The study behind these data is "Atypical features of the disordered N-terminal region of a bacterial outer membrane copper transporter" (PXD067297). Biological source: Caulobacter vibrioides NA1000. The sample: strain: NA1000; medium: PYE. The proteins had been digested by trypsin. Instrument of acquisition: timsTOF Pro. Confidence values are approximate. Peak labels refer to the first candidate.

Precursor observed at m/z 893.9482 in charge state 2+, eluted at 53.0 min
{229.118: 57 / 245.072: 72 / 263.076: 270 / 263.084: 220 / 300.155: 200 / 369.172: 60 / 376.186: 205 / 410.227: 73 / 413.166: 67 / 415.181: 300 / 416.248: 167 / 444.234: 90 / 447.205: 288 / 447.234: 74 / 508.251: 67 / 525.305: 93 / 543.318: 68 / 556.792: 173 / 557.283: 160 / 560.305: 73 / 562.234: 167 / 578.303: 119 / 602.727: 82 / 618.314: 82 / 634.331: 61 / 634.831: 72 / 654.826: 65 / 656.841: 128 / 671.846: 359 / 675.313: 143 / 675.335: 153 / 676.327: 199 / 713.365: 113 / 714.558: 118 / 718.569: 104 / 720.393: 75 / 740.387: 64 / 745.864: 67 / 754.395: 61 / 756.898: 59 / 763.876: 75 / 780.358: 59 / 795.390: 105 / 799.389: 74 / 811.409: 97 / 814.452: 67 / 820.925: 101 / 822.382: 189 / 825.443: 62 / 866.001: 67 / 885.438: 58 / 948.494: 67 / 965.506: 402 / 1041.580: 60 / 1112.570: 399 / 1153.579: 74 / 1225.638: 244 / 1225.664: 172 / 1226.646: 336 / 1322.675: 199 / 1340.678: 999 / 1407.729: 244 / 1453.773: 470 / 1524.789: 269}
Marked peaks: b13 = 1340.678, b14 = 1453.773, b10 = 965.506, b11 = 1112.570, internal-DLAD = 415.181, y4 = 447.205, b15 = 1524.789, y2 = 263.084, internal-FLD = 376.186, internal-DLA = 300.155, b13-H2O = 1322.675, y7 = 822.382, b11(2+) = 556.792, b12 = 1225.664, y5 = 562.234, y6 = 675.313, b8 = 795.390, b16-H2O(2+) = 811.409, b6-H2O = 525.305, y2-H2O = 245.072, b6 = 543.318, p-NH3(2+) = 885.438, internal-LD = 229.118
Interpretation: SVTGVVDHGLFLDLADE, 99%
Formula: C79H123N19O28
Bonds covered: 8 of 16
From protein: Ribose-5-phosphate isomerase A (rpiA, B8GYT0)
Protein positions: 197-213
Species: Caulobacter vibrioides
Observed mass: 1785.882 Da
Stretches of unproven order: S1-V6, D7-H8, G9-L10, D16-E17